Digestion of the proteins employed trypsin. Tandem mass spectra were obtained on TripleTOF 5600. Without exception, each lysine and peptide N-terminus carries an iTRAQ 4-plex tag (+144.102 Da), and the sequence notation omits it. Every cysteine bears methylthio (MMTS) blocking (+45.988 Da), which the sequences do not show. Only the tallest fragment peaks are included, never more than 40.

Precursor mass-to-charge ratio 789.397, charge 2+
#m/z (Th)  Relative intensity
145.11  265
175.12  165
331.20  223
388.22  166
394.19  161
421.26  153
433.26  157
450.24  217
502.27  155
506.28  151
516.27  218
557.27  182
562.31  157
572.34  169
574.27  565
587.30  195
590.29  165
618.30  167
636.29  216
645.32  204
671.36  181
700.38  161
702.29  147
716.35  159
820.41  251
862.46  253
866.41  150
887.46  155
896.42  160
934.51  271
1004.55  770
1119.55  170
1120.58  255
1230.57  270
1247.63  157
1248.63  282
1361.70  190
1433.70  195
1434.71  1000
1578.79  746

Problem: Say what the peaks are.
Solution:
| m/z | ion |
|---|---|
| 1004.55 | y9 |
| 574.27 | b3 |
| 145.11 | tag ion |
| 450.24 | y3 |
| 645.32 | b4 |
| 175.12 | y1 |
| 716.35 | b5 |
| 1247.63 | y11 |

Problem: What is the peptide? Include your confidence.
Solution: WQDAAGLLEQFR
How sure: 0.99
Next best: none found

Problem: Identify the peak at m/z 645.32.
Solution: The identity of the m/z 645.32 peak is b4: the first 4 residues (WQDA), charge 1+.

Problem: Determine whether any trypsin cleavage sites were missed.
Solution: No site was missed.